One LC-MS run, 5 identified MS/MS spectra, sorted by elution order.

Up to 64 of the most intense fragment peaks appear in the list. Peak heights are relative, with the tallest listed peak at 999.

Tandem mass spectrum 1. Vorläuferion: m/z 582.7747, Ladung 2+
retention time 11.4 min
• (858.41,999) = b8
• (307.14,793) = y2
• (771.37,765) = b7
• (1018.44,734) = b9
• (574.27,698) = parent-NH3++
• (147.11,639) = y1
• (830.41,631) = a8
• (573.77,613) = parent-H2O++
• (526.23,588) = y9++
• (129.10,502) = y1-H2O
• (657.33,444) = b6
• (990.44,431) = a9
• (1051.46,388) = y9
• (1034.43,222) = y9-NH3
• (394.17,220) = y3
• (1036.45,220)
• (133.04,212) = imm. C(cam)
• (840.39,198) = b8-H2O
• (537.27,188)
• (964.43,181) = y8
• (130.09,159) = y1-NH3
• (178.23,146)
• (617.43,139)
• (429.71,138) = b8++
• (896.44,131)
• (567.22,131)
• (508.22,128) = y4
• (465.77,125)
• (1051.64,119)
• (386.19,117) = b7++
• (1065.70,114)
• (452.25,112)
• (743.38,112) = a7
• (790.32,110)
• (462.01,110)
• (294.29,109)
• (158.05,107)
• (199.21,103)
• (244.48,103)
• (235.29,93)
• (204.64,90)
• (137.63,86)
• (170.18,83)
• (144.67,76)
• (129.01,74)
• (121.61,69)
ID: ISNRGENSC(cam)K, very strong, 99%
Formula: C44H77N17O18S | Share of listed intensity explained: 79% | Bonds covered: 6 of 9 | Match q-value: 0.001

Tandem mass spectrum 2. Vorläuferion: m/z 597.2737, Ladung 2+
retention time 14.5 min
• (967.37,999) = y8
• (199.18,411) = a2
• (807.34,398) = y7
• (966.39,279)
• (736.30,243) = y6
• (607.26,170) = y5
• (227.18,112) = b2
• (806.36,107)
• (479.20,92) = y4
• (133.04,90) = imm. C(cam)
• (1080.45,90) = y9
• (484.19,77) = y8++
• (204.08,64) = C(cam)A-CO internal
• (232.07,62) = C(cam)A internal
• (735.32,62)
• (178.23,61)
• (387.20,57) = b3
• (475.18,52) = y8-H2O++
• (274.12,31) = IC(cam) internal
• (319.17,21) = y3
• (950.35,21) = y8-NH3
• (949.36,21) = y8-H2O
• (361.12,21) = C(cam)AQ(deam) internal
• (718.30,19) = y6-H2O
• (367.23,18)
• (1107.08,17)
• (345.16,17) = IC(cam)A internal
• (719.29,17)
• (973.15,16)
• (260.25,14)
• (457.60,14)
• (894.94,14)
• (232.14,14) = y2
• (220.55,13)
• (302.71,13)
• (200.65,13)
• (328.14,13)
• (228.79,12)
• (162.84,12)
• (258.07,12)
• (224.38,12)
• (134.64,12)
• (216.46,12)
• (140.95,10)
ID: IIC(cam)AQ(deam)QC(cam)SGR, very strong, 98%
Formula: C46H80N16O17S2 | Share of listed intensity explained: 80% | Bonds covered: 8 of 9 | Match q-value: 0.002

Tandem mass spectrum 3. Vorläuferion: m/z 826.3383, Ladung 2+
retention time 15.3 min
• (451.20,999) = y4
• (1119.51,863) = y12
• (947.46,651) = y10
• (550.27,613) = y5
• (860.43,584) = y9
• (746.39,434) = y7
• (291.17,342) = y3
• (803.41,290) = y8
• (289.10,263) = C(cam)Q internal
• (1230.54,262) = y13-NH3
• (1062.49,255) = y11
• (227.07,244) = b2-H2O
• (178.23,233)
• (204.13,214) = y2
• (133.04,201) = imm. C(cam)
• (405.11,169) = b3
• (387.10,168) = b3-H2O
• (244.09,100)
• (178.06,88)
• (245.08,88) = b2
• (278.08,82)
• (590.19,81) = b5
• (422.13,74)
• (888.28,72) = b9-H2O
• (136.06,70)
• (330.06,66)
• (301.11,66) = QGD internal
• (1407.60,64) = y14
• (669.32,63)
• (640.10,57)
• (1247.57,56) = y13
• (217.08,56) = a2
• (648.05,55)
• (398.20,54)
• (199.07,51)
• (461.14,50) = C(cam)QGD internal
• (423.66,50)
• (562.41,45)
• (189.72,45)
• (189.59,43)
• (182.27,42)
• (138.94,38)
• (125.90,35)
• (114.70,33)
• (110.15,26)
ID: (ac)-DSC(cam)QGDSGGPVVC(cam)SGK, strong, 85%
Formula: C63H102N20O28S2 | Share of listed intensity explained: 84% | Bonds covered: 12 of 15 | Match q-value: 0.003

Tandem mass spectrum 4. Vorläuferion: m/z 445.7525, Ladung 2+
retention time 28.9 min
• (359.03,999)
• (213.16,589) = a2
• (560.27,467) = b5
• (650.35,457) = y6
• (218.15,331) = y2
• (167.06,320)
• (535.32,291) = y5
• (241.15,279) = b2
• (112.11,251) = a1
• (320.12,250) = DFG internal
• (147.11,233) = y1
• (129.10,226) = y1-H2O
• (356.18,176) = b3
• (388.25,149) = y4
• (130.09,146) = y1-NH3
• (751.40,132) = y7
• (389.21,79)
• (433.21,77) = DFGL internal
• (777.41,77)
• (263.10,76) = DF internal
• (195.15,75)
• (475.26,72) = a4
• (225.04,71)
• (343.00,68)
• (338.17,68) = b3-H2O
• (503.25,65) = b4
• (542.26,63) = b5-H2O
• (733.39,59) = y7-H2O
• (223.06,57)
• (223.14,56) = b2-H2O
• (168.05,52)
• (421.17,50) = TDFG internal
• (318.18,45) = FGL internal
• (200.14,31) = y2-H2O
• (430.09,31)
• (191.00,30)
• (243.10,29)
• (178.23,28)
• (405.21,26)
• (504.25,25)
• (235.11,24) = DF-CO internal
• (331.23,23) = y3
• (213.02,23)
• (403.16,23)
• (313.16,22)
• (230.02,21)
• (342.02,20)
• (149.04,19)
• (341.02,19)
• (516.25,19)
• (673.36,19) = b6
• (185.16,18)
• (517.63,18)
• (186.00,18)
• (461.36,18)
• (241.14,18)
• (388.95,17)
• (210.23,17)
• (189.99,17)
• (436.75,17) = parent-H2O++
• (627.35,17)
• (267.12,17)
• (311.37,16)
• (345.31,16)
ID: (+26)-ITDFGLAK, strong, 85%
Share of listed intensity explained: 67% | Bonds covered: 7 of 7 | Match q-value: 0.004

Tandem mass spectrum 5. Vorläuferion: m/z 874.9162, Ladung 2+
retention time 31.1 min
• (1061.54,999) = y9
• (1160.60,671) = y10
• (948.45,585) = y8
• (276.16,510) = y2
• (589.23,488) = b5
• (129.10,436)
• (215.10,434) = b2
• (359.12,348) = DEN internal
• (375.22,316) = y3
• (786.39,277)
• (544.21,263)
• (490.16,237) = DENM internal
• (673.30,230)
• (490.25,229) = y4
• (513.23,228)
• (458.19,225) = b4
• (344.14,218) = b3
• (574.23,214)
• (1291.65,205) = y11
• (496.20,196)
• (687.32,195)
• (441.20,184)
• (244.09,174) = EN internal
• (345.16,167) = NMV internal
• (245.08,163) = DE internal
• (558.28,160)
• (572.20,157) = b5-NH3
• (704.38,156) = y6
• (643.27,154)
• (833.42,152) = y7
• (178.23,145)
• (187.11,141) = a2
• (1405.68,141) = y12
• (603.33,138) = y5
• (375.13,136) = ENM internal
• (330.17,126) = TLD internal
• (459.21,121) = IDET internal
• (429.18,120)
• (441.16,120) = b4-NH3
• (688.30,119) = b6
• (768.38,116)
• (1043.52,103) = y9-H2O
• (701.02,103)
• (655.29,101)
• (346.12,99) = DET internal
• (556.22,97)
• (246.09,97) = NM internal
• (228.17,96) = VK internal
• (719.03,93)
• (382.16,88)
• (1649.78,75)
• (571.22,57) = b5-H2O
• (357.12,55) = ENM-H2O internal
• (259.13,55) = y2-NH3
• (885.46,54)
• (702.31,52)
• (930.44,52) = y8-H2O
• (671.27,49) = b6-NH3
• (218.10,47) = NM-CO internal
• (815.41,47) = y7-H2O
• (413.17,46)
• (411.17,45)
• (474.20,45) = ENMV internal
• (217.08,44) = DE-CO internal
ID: VDENMVIDETLDVKE, very strong, 99%
Formula: C73H121N17O30S | Share of listed intensity explained: 69% | Bonds covered: 12 of 14 | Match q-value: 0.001

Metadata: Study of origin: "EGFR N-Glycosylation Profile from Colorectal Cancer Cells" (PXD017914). Sample: Homo sapiens. Sample details: material: EGFR immunoprecipitate from colorectal cancer cells (in-gel digest); extract: EGFR immunoprecipitation, ~170 kDa gel band. Cleavage enzyme: trypsin. These are HCD spectra acquired on Orbitrap Fusion.